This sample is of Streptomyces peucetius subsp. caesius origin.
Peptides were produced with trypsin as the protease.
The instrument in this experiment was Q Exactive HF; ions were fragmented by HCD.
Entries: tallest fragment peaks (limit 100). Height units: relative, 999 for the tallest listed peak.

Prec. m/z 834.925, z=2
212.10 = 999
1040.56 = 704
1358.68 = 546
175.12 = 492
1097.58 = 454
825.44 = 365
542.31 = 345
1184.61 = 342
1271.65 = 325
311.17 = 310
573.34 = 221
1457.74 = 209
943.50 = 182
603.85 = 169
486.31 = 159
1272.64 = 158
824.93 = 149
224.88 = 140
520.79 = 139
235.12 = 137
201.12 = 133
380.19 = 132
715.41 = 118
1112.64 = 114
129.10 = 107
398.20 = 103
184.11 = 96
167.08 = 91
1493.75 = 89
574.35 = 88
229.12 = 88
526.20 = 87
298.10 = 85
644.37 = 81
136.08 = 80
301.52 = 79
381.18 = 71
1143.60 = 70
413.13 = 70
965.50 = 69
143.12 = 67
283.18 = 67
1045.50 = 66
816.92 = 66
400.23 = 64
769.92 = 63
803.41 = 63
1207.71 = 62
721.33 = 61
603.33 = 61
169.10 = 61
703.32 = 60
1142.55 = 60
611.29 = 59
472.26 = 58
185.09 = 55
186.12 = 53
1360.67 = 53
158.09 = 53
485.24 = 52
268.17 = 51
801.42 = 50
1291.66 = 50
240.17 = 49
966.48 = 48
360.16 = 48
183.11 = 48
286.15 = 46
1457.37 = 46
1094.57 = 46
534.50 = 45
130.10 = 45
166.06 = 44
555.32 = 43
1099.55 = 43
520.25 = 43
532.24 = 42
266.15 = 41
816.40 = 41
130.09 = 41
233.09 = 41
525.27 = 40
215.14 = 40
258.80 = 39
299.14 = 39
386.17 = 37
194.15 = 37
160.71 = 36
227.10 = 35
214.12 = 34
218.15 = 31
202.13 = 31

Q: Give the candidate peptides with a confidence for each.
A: PNVSSSGPPMAASPLTR
Posterior probability: 0.99
Could also be: n/a

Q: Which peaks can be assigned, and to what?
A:
y1-NH3 158.09
int. SP-H2O 167.08
y1 175.12
a2 184.11
int. SP 185.09
int. NV-CO 186.12
b2 212.10
int. NV 214.12
int. LT 215.14
a3 283.18
b3 311.17
b4-H2O 380.19
b4-NH3 381.18
b4 398.20
y9^2 472.26
b5 485.24
y4 486.31
y10^2 520.79
y5-H2O 555.32
y5 573.34
b7-H2O 611.29
y6 644.37
y7 715.41
y9 943.50
y10 1040.56
y11 1097.58
y12 1184.61
y13 1271.65
y14 1358.68
y15 1457.74